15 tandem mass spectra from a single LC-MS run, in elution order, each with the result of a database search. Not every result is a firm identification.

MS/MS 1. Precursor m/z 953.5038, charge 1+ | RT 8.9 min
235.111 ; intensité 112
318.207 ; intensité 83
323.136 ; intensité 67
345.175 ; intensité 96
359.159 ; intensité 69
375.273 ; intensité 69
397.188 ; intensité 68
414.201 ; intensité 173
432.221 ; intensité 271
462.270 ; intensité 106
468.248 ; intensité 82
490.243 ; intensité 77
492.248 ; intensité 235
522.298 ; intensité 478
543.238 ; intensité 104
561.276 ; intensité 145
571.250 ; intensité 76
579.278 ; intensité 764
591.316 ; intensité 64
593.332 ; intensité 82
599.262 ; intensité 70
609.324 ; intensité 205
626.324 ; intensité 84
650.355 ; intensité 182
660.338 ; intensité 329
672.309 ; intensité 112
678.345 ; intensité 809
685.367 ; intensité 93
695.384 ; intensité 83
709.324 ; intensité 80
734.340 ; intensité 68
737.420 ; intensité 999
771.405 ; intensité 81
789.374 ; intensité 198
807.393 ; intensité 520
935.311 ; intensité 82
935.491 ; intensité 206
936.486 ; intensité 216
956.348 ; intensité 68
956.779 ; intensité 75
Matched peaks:
y4: 522.298
y5 +S: 609.324
y6 +K: 737.420
b3 +TDK: 345.175
b5 +SF: 579.278
b6 +V: 678.345
b7 +E: 807.393
y5-H2O: 591.316
b4-H2O: 414.201
b5-H2O: 561.276
b6-H2O: 660.338
b7-H2O: 789.374
a6: 650.355
prec-H2O: 935.491
prec-NH3: 936.486
int SF: 235.111
int KSFV: 462.270
Best candidate: TDKSFVEK
Estimated probability: 99%
Modified residues: none
Formula: C42H68N10O15
Mass error: +10.4 ppm
Bond coverage: 6 of 7

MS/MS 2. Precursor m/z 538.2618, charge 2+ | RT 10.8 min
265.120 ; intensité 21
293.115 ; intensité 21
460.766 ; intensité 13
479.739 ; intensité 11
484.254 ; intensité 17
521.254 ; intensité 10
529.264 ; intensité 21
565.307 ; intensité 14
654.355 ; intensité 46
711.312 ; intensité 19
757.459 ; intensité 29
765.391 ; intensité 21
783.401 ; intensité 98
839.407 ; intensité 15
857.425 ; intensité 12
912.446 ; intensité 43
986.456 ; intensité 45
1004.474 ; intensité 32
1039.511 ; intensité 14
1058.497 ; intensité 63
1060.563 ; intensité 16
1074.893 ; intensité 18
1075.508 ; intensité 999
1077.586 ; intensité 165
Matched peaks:
y4: 484.254
y6 +GL: 654.355
y7 +E: 783.401
y8 +E: 912.446
b2 +YE: 293.115
b7: 857.425
b8 +E: 986.456
y7-H2O: 765.391
b7-H2O: 839.407
a2: 265.120
prec: 1075.508
Best candidate: YEEGLKHEA
Estimated probability: 99%
Modified residues: none
Formula: C47H70N12O17
Mass error: +10.1 ppm
Bond coverage: 6 of 8

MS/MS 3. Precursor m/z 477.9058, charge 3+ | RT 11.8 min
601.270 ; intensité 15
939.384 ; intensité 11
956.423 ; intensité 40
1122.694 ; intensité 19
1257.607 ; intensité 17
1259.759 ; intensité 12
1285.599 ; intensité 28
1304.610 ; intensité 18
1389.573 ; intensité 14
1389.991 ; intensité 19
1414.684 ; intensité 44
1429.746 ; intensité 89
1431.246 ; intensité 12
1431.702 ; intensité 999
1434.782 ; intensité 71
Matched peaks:
b4: 601.270
b10: 1285.599
y10-H2O: 1257.607
prec: 1431.702
Best candidate: REWEEAERQAK
Estimated probability: 60%
Close rivals: something unlisted [40%]

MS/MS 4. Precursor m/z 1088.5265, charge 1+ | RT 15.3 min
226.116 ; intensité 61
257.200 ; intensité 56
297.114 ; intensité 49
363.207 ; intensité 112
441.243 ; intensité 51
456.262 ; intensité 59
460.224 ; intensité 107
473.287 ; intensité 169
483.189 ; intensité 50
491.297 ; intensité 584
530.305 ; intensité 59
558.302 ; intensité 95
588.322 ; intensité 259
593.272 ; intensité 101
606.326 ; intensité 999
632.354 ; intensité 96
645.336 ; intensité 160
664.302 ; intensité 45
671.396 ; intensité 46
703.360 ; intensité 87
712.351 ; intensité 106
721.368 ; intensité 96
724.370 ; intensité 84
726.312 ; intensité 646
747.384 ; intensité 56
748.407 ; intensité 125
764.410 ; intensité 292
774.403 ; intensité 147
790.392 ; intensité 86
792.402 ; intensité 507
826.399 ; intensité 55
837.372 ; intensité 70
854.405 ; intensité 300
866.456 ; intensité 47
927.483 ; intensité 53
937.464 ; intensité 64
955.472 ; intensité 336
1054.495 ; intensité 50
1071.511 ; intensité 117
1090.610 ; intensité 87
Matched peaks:
y2 +YD: 297.114
y3 +W: 483.189
y5 +KD: 726.312
y6 +K: 854.405
b3 +FSK: 363.207
b4 +K: 491.297
b5 +D: 606.326
b6 +W: 792.402
b7 +Y: 955.472
y6-NH3: 837.372
b4-H2O: 473.287
b5-H2O: 588.322
b6-H2O: 774.403
b7-H2O: 937.464
a6: 764.410
a7: 927.483
int KK: 257.200
int KKDW: 558.302
int KDWY: 593.272
Best candidate: FSKKDWYD
Estimated probability: 99%
Modified residues: none
Formula: C52H69N11O15
Mass error: +20.0 ppm
Bond coverage: 6 of 7

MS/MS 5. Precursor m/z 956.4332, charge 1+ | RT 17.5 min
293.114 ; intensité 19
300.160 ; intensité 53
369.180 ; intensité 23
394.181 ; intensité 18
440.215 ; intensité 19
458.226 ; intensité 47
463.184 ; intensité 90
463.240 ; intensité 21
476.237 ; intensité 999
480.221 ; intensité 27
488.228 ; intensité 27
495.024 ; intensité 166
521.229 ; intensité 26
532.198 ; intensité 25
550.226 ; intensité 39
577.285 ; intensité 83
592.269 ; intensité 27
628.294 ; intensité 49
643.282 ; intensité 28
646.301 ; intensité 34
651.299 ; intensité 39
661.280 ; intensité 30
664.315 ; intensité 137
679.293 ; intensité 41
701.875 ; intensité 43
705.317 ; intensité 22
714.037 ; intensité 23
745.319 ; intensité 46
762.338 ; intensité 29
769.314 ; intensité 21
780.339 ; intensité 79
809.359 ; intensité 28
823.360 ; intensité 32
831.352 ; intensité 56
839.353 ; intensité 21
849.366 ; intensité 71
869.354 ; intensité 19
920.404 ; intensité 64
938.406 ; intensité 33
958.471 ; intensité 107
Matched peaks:
y5: 476.237
y6 +T: 577.285
y7 +S: 664.315
b2 +YE: 293.114
b6: 679.293
b7 +T: 780.339
y5-H2O: 458.226
y7-H2O: 646.301
b4-H2O: 463.184
b6-H2O: 661.280
b7-H2O: 762.338
b8-H2O: 849.366
a6: 651.299
prec-H2O: 938.406
int TPT: 300.160
Best candidate: YESTPTTSA
Estimated probability: 99%
Modified residues: none
Formula: C40H61N9O18
Mass error: +13.0 ppm
Bond coverage: 5 of 8

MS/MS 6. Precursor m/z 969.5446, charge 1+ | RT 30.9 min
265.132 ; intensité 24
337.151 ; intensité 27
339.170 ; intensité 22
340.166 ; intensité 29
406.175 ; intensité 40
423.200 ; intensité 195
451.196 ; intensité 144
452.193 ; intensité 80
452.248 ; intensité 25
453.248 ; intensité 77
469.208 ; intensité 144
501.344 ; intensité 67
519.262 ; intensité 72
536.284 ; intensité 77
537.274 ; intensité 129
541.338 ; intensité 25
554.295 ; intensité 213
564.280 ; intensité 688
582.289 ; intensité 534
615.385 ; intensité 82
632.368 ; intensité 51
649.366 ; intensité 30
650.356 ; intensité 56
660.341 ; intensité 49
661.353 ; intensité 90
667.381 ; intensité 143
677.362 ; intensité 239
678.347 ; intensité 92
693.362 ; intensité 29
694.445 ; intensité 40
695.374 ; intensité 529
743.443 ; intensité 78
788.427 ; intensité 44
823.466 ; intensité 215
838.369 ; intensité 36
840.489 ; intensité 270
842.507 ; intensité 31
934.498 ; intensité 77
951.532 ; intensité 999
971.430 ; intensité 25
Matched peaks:
y4: 501.344
y5 +N: 615.385
y6 +Q: 743.443
y7 +P: 840.489
b4: 469.208
b5 +L: 582.289
b6 +I: 695.374
b7 +K: 823.466
b4-H2O: 451.196
b5-H2O: 564.280
b6-H2O: 677.362
b6-NH3: 678.347
a5: 554.295
a6: 667.381
prec-H2O: 951.532
int PQN: 340.166
int PQNL: 453.248
b4-H2O iso1: 452.193
Best candidate: EPQNLIKQ
Estimated probability: 99%
Modified residues: none
Formula: C42H72N12O14
Mass error: +8.5 ppm
Bond coverage: 7 of 7

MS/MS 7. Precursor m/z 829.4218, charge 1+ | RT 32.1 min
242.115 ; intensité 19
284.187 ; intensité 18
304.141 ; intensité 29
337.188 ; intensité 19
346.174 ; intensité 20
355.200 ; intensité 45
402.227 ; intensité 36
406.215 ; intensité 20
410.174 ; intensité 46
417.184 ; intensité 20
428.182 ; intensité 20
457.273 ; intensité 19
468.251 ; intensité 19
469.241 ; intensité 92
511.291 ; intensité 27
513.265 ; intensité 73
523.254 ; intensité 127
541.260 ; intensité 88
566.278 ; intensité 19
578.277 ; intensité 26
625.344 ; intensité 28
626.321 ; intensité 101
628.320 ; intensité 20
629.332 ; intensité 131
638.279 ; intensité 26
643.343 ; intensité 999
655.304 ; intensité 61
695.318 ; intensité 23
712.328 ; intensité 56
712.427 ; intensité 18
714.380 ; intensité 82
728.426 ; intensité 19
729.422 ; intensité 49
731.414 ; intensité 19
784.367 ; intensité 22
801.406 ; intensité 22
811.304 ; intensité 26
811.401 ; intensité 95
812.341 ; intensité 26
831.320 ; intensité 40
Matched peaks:
y4: 402.227
y7 +PGS: 643.343
y8 +A: 714.380
b5: 428.182
b6 +I: 541.260
b7 +N: 655.304
b8 +G: 712.328
y7-H2O: 625.344
y7-NH3: 626.321
b5-H2O: 410.174
b6-H2O: 523.254
b7-NH3: 638.279
a6: 513.265
prec-H2O: 811.401
int PGS: 242.115
int PGSI: 355.200
int PGSIN: 469.241
Best candidate: DAPGSINGV
Estimated probability: 99%
Modified residues: none
Formula: C34H56N10O14
Mass error: +20.2 ppm
Bond coverage: 6 of 8

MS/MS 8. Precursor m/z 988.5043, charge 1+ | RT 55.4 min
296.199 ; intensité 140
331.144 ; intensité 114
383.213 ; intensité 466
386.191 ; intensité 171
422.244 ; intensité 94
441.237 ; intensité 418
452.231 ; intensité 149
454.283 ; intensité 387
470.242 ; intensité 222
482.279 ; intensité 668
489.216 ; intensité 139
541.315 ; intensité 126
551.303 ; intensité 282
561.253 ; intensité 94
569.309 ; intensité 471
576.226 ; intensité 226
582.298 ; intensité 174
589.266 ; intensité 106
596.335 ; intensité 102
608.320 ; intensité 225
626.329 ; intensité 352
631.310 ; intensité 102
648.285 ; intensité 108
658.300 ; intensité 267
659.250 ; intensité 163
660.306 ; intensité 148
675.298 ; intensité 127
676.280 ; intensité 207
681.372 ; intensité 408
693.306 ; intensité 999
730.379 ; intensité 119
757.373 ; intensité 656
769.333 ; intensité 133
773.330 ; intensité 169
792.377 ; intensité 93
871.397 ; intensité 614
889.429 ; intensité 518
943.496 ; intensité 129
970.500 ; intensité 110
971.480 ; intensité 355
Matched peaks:
y6: 693.306
y7 +V: 792.377
y8 +P: 889.429
b3 +VPV: 296.199
b4 +W: 482.279
b5 +S: 569.309
b6 +G: 626.329
b7 +M: 757.373
y5-H2O: 489.216
y6-H2O: 675.298
y6-NH3: 676.280
b5-H2O: 551.303
b6-H2O: 608.320
a4: 454.283
a5: 541.315
prec-H2O: 970.500
prec-NH3: 971.480
int WSG: 331.144
int PVW: 383.213
int PVWS: 470.242
int PVWSGM: 658.300
Best candidate: VPVWSGMNV
Estimated probability: 99%
Modified residues: none
Formula: C45H69N11O12S
Mass error: +12.4 ppm
Bond coverage: 7 of 8

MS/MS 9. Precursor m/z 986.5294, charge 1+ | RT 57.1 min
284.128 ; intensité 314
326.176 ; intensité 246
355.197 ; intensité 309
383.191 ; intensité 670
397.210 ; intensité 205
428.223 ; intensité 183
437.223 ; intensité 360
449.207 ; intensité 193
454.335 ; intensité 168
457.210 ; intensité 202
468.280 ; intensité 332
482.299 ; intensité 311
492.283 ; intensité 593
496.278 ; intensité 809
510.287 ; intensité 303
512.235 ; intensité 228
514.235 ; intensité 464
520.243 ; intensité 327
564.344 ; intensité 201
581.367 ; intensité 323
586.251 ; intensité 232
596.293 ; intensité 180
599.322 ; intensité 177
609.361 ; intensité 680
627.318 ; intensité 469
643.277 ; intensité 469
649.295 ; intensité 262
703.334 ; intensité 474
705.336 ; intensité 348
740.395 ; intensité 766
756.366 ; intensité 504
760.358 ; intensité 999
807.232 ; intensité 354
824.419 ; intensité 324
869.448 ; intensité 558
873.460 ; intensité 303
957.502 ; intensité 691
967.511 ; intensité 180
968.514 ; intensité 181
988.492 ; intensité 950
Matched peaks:
y6: 703.334
y7 +G: 760.358
y8 +L: 873.460
b5: 510.287
b6 +V: 609.361
b7 +M: 740.395
b8 +E: 869.448
b5-H2O: 492.283
a5: 482.299
a6: 581.367
prec-H2O: 968.514
int GPE: 284.128
int PEV: 326.176
int GPEV: 383.191
int LGPE: 397.210
int PEVM: 457.210
int PEVME: 586.251
Best candidate: ILGPEVMEV
Estimated probability: 99%
Modified residues: none
Formula: C44H75N9O14S
Mass error: +6.8 ppm
Bond coverage: 7 of 8

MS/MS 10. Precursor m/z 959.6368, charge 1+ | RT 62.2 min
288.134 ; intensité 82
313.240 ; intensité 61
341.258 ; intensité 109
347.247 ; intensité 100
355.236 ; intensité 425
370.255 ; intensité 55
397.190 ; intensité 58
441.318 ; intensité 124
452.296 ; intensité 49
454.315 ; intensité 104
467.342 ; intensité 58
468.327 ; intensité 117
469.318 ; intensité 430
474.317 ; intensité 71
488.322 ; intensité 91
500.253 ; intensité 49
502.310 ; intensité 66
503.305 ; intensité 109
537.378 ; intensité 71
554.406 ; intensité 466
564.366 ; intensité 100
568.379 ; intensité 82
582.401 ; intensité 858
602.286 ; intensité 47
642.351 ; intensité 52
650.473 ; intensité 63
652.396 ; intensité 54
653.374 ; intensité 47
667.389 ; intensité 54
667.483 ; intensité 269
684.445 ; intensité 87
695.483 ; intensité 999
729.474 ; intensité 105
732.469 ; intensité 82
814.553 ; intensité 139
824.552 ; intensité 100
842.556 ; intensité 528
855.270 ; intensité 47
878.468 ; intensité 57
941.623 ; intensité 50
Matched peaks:
y7: 732.469
b3 +KVL: 341.258
b5 +GA: 469.318
b6 +L: 582.401
b7 +L: 695.483
b8 +F: 842.556
b5-NH3: 452.296
b8-H2O: 824.552
a5: 441.318
a6: 554.406
a7: 667.483
a8: 814.553
prec-H2O: 941.623
int LGAL: 355.236
Best candidate: KVLGALLFV
Estimated probability: 98%
Modified residues: none
Formula: C48H82N10O10
Mass error: +8.3 ppm
Bond coverage: 6 of 8

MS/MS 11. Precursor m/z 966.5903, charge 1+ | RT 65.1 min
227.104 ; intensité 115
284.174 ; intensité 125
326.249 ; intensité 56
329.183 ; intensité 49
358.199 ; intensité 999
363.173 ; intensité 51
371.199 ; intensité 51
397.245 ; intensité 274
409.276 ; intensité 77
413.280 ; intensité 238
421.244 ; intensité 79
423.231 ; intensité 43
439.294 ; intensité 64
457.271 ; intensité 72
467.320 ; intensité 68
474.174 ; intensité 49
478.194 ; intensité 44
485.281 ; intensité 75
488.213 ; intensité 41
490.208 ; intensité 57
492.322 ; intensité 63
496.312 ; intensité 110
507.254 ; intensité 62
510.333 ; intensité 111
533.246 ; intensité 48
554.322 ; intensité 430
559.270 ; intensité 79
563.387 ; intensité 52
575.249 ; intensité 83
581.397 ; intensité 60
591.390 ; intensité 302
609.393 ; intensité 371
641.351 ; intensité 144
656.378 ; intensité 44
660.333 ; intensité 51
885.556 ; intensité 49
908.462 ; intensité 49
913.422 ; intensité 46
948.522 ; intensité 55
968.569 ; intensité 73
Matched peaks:
y3 +PEL: 358.199
y4 +V: 457.271
y5 +P: 554.322
y6 +S: 641.351
b3 +VLL: 326.249
b4 +S: 413.280
b5 +P: 510.333
b6 +V: 609.393
b5-H2O: 492.322
b6-H2O: 591.390
int PE: 227.104
int LSPV: 397.245
int PVPE: 423.231
Best candidate: VLLSPVPEL
Estimated probability: 99%
Modified residues: none
Formula: C46H79N9O13
Mass error: +3.4 ppm
Bond coverage: 4 of 8

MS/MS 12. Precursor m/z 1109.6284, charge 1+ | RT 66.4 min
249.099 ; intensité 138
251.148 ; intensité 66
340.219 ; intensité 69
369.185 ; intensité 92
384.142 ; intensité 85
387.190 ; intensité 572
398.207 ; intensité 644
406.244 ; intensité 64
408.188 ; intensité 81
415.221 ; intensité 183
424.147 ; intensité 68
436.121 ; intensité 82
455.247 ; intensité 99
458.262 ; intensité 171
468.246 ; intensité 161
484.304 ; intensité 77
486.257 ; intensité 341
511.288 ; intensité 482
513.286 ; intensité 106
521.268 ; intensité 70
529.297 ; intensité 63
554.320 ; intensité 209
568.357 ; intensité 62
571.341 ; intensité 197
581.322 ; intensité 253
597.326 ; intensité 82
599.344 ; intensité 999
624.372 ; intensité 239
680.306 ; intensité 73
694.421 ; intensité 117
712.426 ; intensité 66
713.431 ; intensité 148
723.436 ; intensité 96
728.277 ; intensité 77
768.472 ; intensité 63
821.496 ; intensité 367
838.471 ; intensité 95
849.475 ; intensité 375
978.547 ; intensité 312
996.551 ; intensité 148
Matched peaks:
y3 +HEI: 398.207
y4 +I: 511.288
y5 +I: 624.372
y6 +V: 723.436
y7 +D: 838.471
b4: 387.190
b5 +V: 486.257
b6 +I: 599.344
b7 +I: 712.426
b8 +H: 849.475
b9 +E: 978.547
b5-H2O: 468.246
b6-H2O: 581.322
b7-H2O: 694.421
a5: 458.262
a6: 571.341
a8: 821.496
int IH: 251.148
Best candidate: SLADVIIHEI
Estimated probability: 99%
Modified residues: none
Formula: C50H84N12O16
Mass error: +7.5 ppm
Bond coverage: 7 of 9

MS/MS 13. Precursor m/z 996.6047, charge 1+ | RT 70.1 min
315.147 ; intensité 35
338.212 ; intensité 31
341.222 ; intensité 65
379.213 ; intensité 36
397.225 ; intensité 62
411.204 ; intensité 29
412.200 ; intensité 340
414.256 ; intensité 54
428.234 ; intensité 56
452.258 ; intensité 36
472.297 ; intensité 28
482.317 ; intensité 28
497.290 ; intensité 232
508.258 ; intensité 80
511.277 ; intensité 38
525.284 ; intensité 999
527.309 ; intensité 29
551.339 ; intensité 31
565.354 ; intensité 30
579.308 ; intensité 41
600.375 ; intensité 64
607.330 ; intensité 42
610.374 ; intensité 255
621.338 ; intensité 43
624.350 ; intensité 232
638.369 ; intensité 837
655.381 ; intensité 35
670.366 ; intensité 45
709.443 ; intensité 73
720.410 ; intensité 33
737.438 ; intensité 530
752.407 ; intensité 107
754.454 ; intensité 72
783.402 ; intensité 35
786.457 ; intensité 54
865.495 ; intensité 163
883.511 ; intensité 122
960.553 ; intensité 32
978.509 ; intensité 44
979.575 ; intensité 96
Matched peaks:
y5: 600.375
y6 +W: 786.457
y7 +P: 883.511
b3 +LPW: 397.225
b4 +Q: 525.284
b5 +I: 638.369
b6 +V: 737.438
b7 +Q: 865.495
y3-H2O: 341.222
b4-NH3: 508.258
b5-NH3: 621.338
b6-NH3: 720.410
a4: 497.290
a5: 610.374
a6: 709.443
int WQ: 315.147
int PWQ: 412.200
int WQI: 428.234
int PWQIV: 624.350
int PWQIVQ: 752.407
Best candidate: LPWQIVQI
Estimated probability: 99%
Modified residues: none
Formula: C49H77N11O11
Mass error: +17.1 ppm
Bond coverage: 7 of 7

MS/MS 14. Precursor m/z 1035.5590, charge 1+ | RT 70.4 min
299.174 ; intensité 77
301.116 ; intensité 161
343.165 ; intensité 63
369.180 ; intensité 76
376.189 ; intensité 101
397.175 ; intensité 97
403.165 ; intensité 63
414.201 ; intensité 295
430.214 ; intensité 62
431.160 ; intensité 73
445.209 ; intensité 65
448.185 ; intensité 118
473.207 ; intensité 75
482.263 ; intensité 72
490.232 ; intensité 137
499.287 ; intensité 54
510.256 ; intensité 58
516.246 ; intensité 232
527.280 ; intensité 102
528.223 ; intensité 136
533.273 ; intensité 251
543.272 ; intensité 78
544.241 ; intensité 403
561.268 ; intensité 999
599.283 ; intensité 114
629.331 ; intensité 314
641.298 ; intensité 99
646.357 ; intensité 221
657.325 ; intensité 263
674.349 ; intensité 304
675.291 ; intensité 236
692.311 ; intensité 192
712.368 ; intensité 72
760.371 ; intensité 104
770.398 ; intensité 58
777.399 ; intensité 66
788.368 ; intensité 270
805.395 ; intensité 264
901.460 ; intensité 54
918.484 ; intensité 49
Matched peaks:
b3 +FLD: 376.189
b4 +N: 490.232
b5 +A: 561.268
b6 +I: 674.349
b7 +M: 805.395
b8 +I: 918.484
b4-NH3: 473.207
b5-NH3: 544.241
b6-NH3: 657.325
b7-NH3: 788.368
b8-NH3: 901.460
a5: 533.273
a6: 646.357
a7: 777.399
int NAI: 299.174
int DNA: 301.116
int LDN: 343.165
int LDNA: 414.201
int NAIM: 430.214
Best candidate: FLDNAIMIV
Estimated probability: 99%
Modified residues: none
Formula: C48H78N10O13S
Mass error: +4.5 ppm
Bond coverage: 6 of 8

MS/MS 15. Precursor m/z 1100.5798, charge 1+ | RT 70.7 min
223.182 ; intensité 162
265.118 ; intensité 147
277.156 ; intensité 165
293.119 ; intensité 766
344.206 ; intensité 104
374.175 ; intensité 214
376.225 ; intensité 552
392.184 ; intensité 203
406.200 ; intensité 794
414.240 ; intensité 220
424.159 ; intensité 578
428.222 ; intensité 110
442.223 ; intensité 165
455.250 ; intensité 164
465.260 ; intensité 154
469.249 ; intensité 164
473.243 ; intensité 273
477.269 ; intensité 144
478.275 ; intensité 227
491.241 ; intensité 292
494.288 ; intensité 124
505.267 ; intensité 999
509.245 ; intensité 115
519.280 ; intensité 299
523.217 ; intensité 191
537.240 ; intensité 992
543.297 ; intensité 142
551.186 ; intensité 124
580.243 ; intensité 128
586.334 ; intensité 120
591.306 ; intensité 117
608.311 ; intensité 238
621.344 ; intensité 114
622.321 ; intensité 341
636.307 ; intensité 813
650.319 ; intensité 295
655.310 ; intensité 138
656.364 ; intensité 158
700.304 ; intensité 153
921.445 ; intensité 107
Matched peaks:
y4: 465.260
b3 +VLY: 376.225
b4 +E: 505.267
b5 +M: 636.307
a4: 477.269
a5: 608.311
int EML: 374.175
int LYE: 406.200
int YEM: 424.159
int LYEM: 537.240
Best candidate: VLYEMLYGL
Estimated probability: 90%
Modified residues: none
Formula: C53H81N9O14S
Mass error: +9.2 ppm
Bond coverage: 3 of 8

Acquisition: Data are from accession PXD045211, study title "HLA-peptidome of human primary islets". Sample organism: Homo sapiens. Islets lysed by bead beating in IGEPAL buffer; HLA-I complexes immunoprecipitated with W6/32 beads, peptides acid-eluted, 5 kDa filtered, C18 cleaned; nanoElute Aurora C18 60 min gradient on timsTOF SCP, DDA-PASEF. Experimental condition: material: pancreatic islets; clinical group: non-diabetic donor; treatment: none (untreated); extract: HLA class I-bound peptides (W6/32 immunoprecipitation). The samples were not digested with a protease. The instrument was timsTOF SCP.